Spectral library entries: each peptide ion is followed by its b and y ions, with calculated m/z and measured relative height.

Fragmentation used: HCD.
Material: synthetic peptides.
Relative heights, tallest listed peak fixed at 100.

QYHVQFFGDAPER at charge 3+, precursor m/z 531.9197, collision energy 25
175.119 3 y1
201.111 7 y3^2
236.629 4 y4^2
264.632 1 b4^2
292.129 1 b2
294.143 1 y5^2
304.162 1 y2
322.654 1 y6^2
328.661 8 b5^2
396.188 11 y7^2
401.214 34 y3
402.195 12 b6^2
429.188 3 b3
469.722 2 y8^2
472.251 30 y4
475.730 5 b7^2
504.240 2 b8^2
528.257 5 b4
533.751 1 y9^2
561.754 7 b9^2
583.285 1 y10^2
587.278 20 y5
597.272 1 b10^2
644.300 100 y6
651.815 1 y11^2
656.315 18 b5
733.347 1 y12^2
791.368 20 y7
803.383 36 b6
938.437 6 y8
950.452 3 b7
1007.473 1 b8
1066.495 1 y9
1122.500 2 b9
1193.537 1 b10

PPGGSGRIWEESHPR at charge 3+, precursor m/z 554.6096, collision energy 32
175.119 3 y1
195.113 1 b2
272.172 3 y2
305.159 1 b7^2
309.156 1 b4
396.188 1 b5
409.231 1 y3
496.263 4 y4
519.262 1 b10^2
583.783 1 b11^2
609.310 1 b7
625.305 3 y5
633.821 2 y10^2
677.337 2 y11^2
695.829 1 b13^2
705.847 10 y12^2
734.358 57 y13^2
744.355 1 b14^2
754.348 2 y6
782.884 100 y14^2
1053.511 1 y8

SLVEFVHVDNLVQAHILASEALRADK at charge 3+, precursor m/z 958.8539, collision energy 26
147.113 10 y1
201.123 37 b2
300.192 24 b3
429.234 30 b4
489.278 5 y4
576.303 31 b5
627.330 5 b11^2
662.373 13 y12^2
673.399 12 y6
675.371 16 b6
697.891 10 y13^2
740.893 6 b13^2
761.920 7 y14^2
802.442 7 y7
811.455 6 y15^2
812.430 20 b7
844.941 45 b15^2
889.474 27 y8
901.483 32 b16^2
911.499 34 b8
925.018 11 y17^2
958.025 17 b17^2
960.511 38 y9
982.532 36 y18^2
993.544 8 b18^2
1026.526 6 b9
1032.066 35 y19^2
1037.060 6 b19^2
1073.595 76 y10
1100.595 64 y20^2
1101.581 100 b20^2
1140.568 9 b10
1150.130 28 y21^2
1186.679 31 y11
1193.642 4 b22^2
1223.664 8 y22^2
1253.652 11 b11
1288.185 12 y23^2
1323.738 14 y12
1337.719 4 y24^2
1352.721 9 b12
1394.775 7 y13
1480.779 9 b13
1522.834 5 y14
1551.817 14 b14

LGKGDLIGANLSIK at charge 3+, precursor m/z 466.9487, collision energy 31
147.113 9 y1
171.113 2 b2
236.132 3 b5^2
260.197 7 y2
287.682 1 y5^2
292.674 3 b6^2
299.208 2 b3
323.200 1 y6^2
347.229 16 y3
351.711 1 y7^2
356.229 1 b4
377.727 1 b8^2
408.253 1 y8^2
460.313 9 y4
471.256 19 b5
574.356 21 y5
584.340 94 b6
614.867 1 y12^2
643.377 3 y13^2
645.393 10 y6
697.424 4 b7
702.414 100 y7
754.446 4 b8
815.499 3 y8
825.483 1 b9
939.526 1 b10
1100.631 1 y11

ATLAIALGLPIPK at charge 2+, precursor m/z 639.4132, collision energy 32
147.113 8 y1
173.092 12 b2
244.166 100 y2
286.176 31 b3
357.213 52 b4
369.250 11 y7^2
454.302 47 y4
541.334 7 b6
624.408 49 y6
737.492 42 y7
808.529 73 y8
921.613 31 y9
992.650 36 y10
1105.734 11 y11

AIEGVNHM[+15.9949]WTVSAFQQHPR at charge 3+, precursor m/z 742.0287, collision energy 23
185.128 34 b2
272.172 67 y2
409.231 17 y3
485.746 13 y8^2
537.289 13 y4
578.266 11 b10^2
665.348 32 y5
721.363 100 b7
812.416 48 y6
877.913 32 y14^2
883.453 24 y7
955.958 38 y16^2
970.485 61 y8
976.957 52 b17^2
1020.479 69 y17^2
1069.554 15 y9

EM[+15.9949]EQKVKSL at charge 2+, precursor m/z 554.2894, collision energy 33
132.102 25 y1
219.134 100 y2
277.085 27 b2
347.229 63 y3
351.729 3 y6^2
406.128 8 b3
416.250 6 y7^2
445.226 6 b7^2
446.297 21 y4
488.742 34 b8^2
489.768 17 y8^2
534.186 7 b4
574.392 39 y5
662.281 8 b5
702.451 18 y6
761.350 31 b6
831.493 45 y7
889.445 12 b7
976.477 6 b8

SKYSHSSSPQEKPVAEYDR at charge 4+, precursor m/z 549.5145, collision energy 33
175.119 36 y1
216.134 11 b2
290.146 4 y2
302.148 11 b5^2
389.180 3 b7^2
425.209 28 y7^2
432.696 5 b8^2
444.558 19 y11^3
453.209 15 y3
466.230 4 b4
481.222 5 b9^2
489.256 5 y8^2
545.252 14 b10^2
582.252 23 y4
603.289 11 b5
606.287 26 y16^3
653.289 57 y5
660.641 11 y17^3
666.333 38 y11^2
690.321 5 b6
703.340 10 y18^3
709.849 8 y12^2
752.357 22 y6
753.365 20 y13^2
796.881 15 y14^2
849.410 100 y7
864.385 10 b8
977.505 6 y8